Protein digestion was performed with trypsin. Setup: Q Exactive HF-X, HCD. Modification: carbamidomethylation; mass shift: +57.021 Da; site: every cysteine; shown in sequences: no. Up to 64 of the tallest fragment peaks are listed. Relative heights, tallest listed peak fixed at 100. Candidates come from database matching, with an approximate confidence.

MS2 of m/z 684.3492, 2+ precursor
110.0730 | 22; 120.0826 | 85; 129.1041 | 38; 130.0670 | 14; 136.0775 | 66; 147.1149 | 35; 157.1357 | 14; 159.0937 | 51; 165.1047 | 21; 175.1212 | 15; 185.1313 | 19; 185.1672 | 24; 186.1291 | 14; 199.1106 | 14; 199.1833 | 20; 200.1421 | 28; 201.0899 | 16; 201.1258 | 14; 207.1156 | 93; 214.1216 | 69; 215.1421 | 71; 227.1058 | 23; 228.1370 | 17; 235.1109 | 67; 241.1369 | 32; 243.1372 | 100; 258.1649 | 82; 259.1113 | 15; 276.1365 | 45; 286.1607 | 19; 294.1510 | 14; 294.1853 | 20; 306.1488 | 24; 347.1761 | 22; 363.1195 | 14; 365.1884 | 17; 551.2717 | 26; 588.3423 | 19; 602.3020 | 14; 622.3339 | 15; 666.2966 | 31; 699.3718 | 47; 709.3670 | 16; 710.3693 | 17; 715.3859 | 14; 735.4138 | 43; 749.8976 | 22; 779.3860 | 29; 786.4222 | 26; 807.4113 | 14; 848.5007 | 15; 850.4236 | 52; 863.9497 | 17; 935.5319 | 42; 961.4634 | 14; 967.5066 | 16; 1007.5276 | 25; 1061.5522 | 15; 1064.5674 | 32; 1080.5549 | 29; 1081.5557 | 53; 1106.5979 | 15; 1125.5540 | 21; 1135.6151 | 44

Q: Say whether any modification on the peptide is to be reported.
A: Yes, oxidation on M10.

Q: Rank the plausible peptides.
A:
  LEFQAIDWAM(+15.99)K	fairly confident

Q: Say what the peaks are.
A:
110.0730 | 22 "unassigned"; 120.0826 | 85 "Imm-F"; 129.1041 | 38 "y1-H2O"; 130.0670 | 14 "unassigned"; 136.0775 | 66 "unassigned"; 147.1149 | 35 "y1"; 157.1357 | 14 "unassigned"; 159.0937 | 51 "Imm-W"; 165.1047 | 21 "unassigned"; 175.1212 | 15 "unassigned"; 185.1313 | 19 "unassigned"; 185.1672 | 24 "unassigned"; 186.1291 | 14 "unassigned"; 199.1106 | 14 "unassigned"; 199.1833 | 20 "unassigned"; 200.1421 | 28 "unassigned"; 201.0899 | 16 "unassigned"; 201.1258 | 14 "unassigned"; 207.1156 | 93 "unassigned"; 214.1216 | 69 "unassigned"; 215.1421 | 71 "a2"; 227.1058 | 23 "unassigned"; 228.1370 | 17 "unassigned"; 235.1109 | 67 "unassigned"; 241.1369 | 32 "unassigned"; 243.1372 | 100 "b2"; 258.1649 | 82 "unassigned"; 259.1113 | 15 "unassigned"; 276.1365 | 45 "unassigned"; 286.1607 | 19 "unassigned"; 294.1510 | 14 "y2"; 294.1853 | 20 "unassigned"; 306.1488 | 24 "unassigned"; 347.1761 | 22 "int. FQA"; 363.1195 | 14 "unassigned"; 365.1884 | 17 "y3"; 551.2717 | 26 "y4"; 588.3423 | 19 "unassigned"; 602.3020 | 14 "y5-CH4SO"; 622.3339 | 15 "unassigned"; 666.2966 | 31 "y5"; 699.3718 | 47 "unassigned"; 709.3670 | 16 "unassigned"; 710.3693 | 17 "unassigned"; 715.3859 | 14 "y6-CH4SO"; 735.4138 | 43 "unassigned"; 749.8976 | 22 "unassigned"; 779.3860 | 29 "y6"; 786.4222 | 26 "y7-CH4SO"; 807.4113 | 14 "unassigned"; 848.5007 | 15 "unassigned"; 850.4236 | 52 "y7"; 863.9497 | 17 "unassigned"; 935.5319 | 42 "unassigned"; 961.4634 | 14 "y8-NH3"; 967.5066 | 16 "unassigned"; 1007.5276 | 25 "unassigned"; 1061.5522 | 15 "y9-CH4SO"; 1064.5674 | 32 "unassigned"; 1080.5549 | 29 "unassigned"; 1081.5557 | 53 "unassigned"; 1106.5979 | 15 "unassigned"; 1125.5540 | 21 "y9"; 1135.6151 | 44 "unassigned"

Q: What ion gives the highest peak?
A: The annotation at m/z 243.1372 is b2, which stands for the first 2 residues (LE), charge 1+.

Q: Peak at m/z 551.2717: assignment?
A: m/z 551.2717: y4, the last 4 residues (WAMK), charge 1+.

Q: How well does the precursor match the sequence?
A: By calculation the m/z is 684.3368, which means an error of +18.1 ppm.